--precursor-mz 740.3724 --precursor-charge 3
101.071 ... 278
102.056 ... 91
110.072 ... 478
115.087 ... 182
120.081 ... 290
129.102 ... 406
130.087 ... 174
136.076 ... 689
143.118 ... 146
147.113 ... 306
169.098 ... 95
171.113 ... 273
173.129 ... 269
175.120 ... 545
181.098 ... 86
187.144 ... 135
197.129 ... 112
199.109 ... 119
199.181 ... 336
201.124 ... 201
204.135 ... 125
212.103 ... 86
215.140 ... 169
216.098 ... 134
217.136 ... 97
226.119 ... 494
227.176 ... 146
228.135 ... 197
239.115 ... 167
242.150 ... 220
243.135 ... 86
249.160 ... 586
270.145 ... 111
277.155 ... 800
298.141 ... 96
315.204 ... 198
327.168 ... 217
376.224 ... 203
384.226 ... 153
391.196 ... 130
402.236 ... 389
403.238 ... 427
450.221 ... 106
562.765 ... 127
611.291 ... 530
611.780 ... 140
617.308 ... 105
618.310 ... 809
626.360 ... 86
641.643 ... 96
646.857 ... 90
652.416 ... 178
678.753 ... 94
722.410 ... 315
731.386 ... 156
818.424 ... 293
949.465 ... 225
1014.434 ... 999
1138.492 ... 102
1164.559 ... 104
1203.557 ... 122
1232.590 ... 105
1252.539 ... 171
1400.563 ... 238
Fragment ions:
101.07 imm. Q
102.06 imm. E
129.10 y1-18
130.09 y1-17
136.08 imm. Y
147.11 y1
249.16 a2
277.16 b2
327.17 internal PQT
376.22 b3
391.20 internal YVQ
450.22 y4
618.31 y6
731.39 y7
818.42 y8
949.47 y9
1164.56 y11
Best match: IYVQPQTPQSQMSLPASSEK
P(correct): 0.90
Elemental formula: C96H155N25O33S | Intensity explained: 36% | Cleavages seen: 9 of 19 | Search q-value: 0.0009 | Protein match: BRCA2-interacting transcriptional repressor EMSY (EMSY, Q7Z589) | Species: Homo sapiens | Order taken from the database: I1-Y2, Q4-Q9, S10-Q11, P15-A16, S17-E19

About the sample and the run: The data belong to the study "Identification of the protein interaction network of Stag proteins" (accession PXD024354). The biological source of the sample is Homo sapiens. Sample conditions: strain: HCT116 RAD21-mAID-mClover OsTIR1; material: chromatin-bound protein immunoprecipitate. The protease used was trypsin. Spectrometer: Q Exactive. Multiply charged fragments may be listed at their singly charged m/z, since the data were charge-deconvoluted.